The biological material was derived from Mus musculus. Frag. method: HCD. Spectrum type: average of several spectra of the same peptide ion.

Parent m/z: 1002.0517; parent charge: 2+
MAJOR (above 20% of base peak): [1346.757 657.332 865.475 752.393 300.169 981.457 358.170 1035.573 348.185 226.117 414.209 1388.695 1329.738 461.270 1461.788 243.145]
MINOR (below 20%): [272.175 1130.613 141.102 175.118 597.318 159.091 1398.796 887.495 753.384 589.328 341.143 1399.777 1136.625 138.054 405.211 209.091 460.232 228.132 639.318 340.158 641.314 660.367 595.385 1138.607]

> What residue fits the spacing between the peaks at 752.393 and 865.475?
For a gap of 113.082, the match is leucine or isoleucine (L/I), with residue mass 113.084.

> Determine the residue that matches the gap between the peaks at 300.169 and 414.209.
Between the peaks lies a gap of 114.040, matching asparagine (N), for which the residue mass is 114.043.

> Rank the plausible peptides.
LWNKDPLTGILYQINSK
Est. probability: 99%

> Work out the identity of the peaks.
{"1346.76": "y12", "657.33": "b5", "865.48": "y7", "752.39": "y6", "300.17": "b2", "358.17": "NKD internal", "1035.57": "y9", "348.19": "y3", "414.21": "b3", "1329.74": "y12-NH3", "461.27": "y4", "1461.79": "y13", "243.15": "NK internal", "272.18": "a2", "159.09": "W immonium", "753.38": "y6 13C", "589.33": "y5", "1136.63": "y10", "405.21": "LYQ internal", "228.13": "IN internal", "639.32": "b5-H2O", "595.39": "PLTGIL internal", "1138.61": "b10"}

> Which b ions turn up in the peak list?
b2, b3, b5 and b10.

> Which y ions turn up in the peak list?
y3, y4, y5, y6, y7, y9, y10, y12 and y13.

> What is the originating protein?
Macrophage mannose receptor 1 (Mrc1, Q61830), residues 219 to 235.